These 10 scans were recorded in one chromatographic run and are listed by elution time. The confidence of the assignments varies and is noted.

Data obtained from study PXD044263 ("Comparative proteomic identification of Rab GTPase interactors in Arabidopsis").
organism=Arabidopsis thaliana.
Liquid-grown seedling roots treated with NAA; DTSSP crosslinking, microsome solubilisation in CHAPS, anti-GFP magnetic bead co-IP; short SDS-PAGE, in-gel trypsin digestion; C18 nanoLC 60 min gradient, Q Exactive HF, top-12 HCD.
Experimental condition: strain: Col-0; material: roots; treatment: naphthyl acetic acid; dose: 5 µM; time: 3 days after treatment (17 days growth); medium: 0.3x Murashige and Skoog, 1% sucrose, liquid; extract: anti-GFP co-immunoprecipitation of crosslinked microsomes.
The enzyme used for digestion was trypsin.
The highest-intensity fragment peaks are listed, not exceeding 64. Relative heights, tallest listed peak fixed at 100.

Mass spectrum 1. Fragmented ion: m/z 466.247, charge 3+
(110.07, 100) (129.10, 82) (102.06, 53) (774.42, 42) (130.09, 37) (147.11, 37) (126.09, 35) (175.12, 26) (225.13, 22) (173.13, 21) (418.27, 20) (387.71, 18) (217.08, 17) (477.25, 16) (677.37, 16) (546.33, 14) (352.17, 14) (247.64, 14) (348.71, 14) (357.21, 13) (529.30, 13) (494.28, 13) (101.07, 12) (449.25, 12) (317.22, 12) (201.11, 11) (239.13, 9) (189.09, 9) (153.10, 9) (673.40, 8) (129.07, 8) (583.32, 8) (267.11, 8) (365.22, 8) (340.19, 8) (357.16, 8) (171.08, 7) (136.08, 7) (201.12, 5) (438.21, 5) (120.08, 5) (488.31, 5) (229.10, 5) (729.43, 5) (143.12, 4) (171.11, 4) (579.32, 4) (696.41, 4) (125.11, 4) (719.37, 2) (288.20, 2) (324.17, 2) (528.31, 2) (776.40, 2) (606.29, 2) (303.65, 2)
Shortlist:
1. [+42.0106]-KSVHEPMQTGLK | fairly high
Assigned peaks: Imm-Q 101.07; Imm-E 102.06; Imm-H 110.07; y_1-H2O 129.10; y_1-NH3 130.09; a_1 143.12; y_1 147.11; b_1 171.11; int(PM-CO) 201.11; y_4-NH3 2+ 201.12; int(PM) 229.10; b_4-NH3 2+ 239.13; b_4 2+ 247.64; int(HE) 267.11; b_5-NH3 2+ 303.65; y_3 317.22; int(SVH) 324.17; b_3-NH3 340.19; b_6-NH3 2+ 352.17; int(PMQ) 357.16; b_3 357.21; y_7 2+ 387.71; y_4 418.27; b_4-NH3 477.25; b_4 494.28; y_5-H2O 528.31; y_5-NH3 529.30; y_5 546.33; b_5-NH3 606.29; y_6 677.37; y_7 774.42

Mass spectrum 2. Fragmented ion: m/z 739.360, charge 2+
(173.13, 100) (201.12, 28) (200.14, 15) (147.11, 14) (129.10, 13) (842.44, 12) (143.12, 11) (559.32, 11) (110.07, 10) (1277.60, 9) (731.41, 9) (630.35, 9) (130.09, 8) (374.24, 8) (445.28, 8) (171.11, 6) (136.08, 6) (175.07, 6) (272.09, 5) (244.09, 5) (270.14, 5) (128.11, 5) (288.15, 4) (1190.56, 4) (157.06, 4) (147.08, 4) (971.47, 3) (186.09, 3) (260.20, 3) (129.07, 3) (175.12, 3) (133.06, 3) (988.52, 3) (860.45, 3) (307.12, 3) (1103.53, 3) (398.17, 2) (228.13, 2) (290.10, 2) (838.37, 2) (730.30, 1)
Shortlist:
1. SISSDQT[+27.9949]TANANIK | fairly high
Assigned peaks: y_1-H2O 129.10; y_1-NH3 130.09; int(SS-CO) 147.08; y_1 147.11; int(SS-H2O) 157.06; a_2 173.13; int(SS) 175.07; int(AN) 186.09; int(NI-CO) 200.14; b_2 201.12; int(NI) 228.13; int(DQ) 244.09; y_2 260.20; b_3-H2O 270.14; int(SSD-H2O) 272.09; b_3 288.15; int(SSD) 290.10; y_3 374.24; y_4 445.28; y_5 559.32; y_6 630.35; y_7 731.41; y_8-H2O 842.44; y_8 860.45; y_9-NH3 971.47; y_9 988.52; y_10 1103.53; y_11 1190.56; y_12 1277.60

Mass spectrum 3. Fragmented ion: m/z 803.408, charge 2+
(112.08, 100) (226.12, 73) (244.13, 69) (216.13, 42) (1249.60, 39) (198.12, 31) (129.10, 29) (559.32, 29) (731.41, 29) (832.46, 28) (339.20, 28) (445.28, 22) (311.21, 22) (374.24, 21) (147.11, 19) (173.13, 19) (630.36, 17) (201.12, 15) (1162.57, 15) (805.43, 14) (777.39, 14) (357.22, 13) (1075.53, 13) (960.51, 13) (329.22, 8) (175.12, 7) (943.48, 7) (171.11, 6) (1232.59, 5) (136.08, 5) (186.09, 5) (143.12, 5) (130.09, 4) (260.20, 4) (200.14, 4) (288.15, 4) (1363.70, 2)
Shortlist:
1. K[+27.9949]SISSDQTTANANIK | medium
2. [+27.9949]-KSISSDQTTANANIK | very low
Too few site-determining ions to place the modification firmly.
Assigned peaks for the leading candidate: a_1 129.10; y_1-NH3 130.09; y_1 147.11; int(SI-CO) 173.13; int(AN) 186.09; int(SI) 201.12; a_2 216.13; b_2-H2O 226.12; b_2 244.13; y_2 260.20; int(SIS) 288.15; a_3 329.22; b_3-H2O 339.20; b_3 357.22; y_3 374.24; y_4 445.28; y_5 559.32; y_6 630.36; y_7 731.41; y_8 832.46; y_9-NH3 943.48; y_9 960.51; y_10 1075.53; y_11 1162.57; b_12 1232.59; y_12 1249.60

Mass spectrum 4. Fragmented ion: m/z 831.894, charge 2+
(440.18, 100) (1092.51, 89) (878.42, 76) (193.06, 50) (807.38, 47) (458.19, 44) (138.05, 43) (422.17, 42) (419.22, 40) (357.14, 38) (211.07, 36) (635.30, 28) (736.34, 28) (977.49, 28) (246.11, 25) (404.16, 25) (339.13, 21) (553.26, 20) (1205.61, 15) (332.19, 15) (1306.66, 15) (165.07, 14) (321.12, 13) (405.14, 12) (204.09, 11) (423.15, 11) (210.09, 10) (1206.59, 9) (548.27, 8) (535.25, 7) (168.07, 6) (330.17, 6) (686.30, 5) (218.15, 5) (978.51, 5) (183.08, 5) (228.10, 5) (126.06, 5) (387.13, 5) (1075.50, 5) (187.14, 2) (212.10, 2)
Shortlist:
1. [+42.0106]-EGQTIDVAATSESNAK | fairly high
Assigned peaks: b_2-H2O 211.07; y_2 218.15; int(TID) 330.17; y_3 332.19; b_3-H2O 339.13; b_3 357.14; y_4 419.22; b_4-H2O 440.18; b_4 458.19; y_5 548.27; b_5-H2O 553.26; y_6 635.30; b_6 686.30; y_7 736.34; y_8 807.38; y_9 878.42; y_10 977.49; y_11-NH3 1075.50; y_11 1092.51; y_12 1205.61; y_13 1306.66

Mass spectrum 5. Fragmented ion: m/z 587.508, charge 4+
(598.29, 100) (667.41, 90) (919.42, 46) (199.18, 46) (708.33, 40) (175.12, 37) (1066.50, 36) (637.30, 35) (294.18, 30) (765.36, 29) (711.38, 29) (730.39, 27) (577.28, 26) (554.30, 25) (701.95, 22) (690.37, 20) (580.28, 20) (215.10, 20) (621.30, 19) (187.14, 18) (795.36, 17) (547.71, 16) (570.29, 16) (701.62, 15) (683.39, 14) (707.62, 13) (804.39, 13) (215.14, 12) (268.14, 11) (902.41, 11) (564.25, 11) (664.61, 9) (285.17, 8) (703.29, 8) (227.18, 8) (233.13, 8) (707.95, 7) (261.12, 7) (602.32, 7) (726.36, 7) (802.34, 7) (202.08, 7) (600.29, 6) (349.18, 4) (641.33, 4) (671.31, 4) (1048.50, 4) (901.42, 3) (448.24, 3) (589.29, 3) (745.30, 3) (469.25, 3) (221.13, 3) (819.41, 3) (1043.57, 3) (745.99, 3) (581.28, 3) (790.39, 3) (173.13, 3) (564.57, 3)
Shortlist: unassigned

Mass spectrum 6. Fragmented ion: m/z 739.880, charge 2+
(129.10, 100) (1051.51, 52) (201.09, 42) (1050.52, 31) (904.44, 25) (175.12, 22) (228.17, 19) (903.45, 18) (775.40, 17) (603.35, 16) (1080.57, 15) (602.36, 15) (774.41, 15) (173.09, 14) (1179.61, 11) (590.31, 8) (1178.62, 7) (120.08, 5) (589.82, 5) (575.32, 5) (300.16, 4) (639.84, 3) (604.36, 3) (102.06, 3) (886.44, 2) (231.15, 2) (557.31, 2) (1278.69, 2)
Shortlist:
1. AEVKFEGDTLVN[+0.9840]R | fairly high
Assigned peaks: Imm-E 102.06; Imm-F 120.08; a_2 173.09; y_1 175.12; b_2 201.09; int(VK) 228.17; b_3 300.16; b_5-H2O 557.31; b_5 575.32; y_10 2+ 590.31; y_5 603.35; y_11 2+ 639.84; y_7 775.40; y_8-H2O 886.44; y_8 904.44; y_9 1051.51; y_10 1179.61; y_11 1278.69

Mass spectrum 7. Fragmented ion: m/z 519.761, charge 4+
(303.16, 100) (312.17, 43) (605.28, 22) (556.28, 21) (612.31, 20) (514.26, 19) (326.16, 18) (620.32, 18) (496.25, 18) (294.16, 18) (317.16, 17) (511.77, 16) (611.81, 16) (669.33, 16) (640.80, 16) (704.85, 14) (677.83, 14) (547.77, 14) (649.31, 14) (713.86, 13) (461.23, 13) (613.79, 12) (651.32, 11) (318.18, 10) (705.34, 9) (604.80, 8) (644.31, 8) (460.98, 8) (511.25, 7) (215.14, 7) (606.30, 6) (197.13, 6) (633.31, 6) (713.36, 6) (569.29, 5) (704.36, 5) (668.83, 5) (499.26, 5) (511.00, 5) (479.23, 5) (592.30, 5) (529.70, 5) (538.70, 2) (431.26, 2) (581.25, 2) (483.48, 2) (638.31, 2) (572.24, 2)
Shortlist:
1. ELRDHADSNIVIMLIGNK plus a calcium ion in place of two protons (+37.947 Da), site not determined | low
Assigned peaks: a_2 215.14; b_5-H2O 2+ 317.16; y_3 318.18; b_5 2+ 326.16; y_4 431.26; b_4-H2O 496.25; b_4 514.26; b_9-H2O 2+ 529.70; b_9 2+ 538.70; b_5-H2O 633.31; b_5 651.32; y_12-H2O 2+ 668.83; y_12-NH3 2+ 669.33; y_12 2+ 677.83; b_6-H2O 704.36; y_13-NH3 2+ 704.85; b_6-NH3 705.34; y_13 2+ 713.36

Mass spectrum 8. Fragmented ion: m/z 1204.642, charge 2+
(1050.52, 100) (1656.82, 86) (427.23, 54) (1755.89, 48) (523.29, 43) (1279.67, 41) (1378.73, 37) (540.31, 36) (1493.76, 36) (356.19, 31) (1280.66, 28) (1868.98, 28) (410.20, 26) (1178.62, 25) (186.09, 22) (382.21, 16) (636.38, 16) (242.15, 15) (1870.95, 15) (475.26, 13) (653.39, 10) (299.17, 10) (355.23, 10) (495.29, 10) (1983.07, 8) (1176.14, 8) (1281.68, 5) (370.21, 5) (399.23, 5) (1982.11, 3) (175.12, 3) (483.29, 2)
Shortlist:
1. [+57.0215]-GALGALLVYDVTKPTTFENVSR | very low
Assigned peaks: y_1 175.12; b_2 186.09; int(ALG) 242.15; b_3 299.17; int(LGAL) 355.23; b_4 356.19; a_5 399.23; b_5 427.23; y_4 475.26; b_6 540.31; b_7 653.39; y_9 1050.52; y_10 1178.62; y_11 1279.67; y_12 1378.73; y_13 1493.76; y_14 1656.82; y_15 1755.89; y_16 1868.98

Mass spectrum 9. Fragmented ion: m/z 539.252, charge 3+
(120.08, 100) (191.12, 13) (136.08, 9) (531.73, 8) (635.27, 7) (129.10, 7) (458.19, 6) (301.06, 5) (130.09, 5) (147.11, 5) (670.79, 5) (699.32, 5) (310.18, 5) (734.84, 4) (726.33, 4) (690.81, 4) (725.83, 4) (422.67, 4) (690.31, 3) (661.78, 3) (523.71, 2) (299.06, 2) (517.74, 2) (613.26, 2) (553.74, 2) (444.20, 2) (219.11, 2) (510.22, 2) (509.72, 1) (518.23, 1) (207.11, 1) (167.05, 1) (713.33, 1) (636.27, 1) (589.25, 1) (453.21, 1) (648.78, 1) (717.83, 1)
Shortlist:
1. FASFETIVEMIYK with a potassium ion in place of a proton (+37.956 Da) (unlocalised) | very low
Assigned peaks: Imm-F 120.08; y_1-H2O 129.10; y_1-NH3 130.09; Imm-Y 136.08; y_1 147.11; a_2 191.12; b_2 219.11; y_2 310.18; b_4 453.21; y_11-H2O 2+ 690.31; y_11-NH3 2+ 690.81; y_11 2+ 699.32; y_12-H2O 2+ 725.83; y_12-NH3 2+ 726.33; y_12 2+ 734.84

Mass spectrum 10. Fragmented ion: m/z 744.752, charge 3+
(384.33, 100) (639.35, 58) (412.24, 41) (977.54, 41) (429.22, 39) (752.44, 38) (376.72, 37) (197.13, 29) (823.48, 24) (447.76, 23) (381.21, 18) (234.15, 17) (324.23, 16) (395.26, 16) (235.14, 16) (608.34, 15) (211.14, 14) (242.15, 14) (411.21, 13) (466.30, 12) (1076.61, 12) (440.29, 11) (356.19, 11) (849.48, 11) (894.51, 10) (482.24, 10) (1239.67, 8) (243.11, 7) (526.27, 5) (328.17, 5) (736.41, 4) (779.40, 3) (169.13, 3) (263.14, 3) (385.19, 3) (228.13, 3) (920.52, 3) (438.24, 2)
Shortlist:
1. [+26.0157]-LGMTPLLAAVYVGALQNIFSK | fairly high
Assigned peaks: a_2 169.13; b_2 197.13; int(PL) 211.14; int(NI) 228.13; y_2 234.15; int(VY-CO) 235.14; int(LQ) 242.15; int(QN) 243.11; int(VY) 263.14; int(PLL) 324.23; b_3 328.17; int(LQN) 356.19; y_3 381.21; int(PLLA) 395.26; b_4-H2O 411.21; b_4 429.22; int(PLLAA) 466.30; b_5 526.27; y_5 608.34; b_6 639.35; y_6 736.41; b_7 752.44; b_8 823.48; y_7 849.48; b_9 894.51; y_8 920.52; y_9 977.54; y_10 1076.61; y_11 1239.67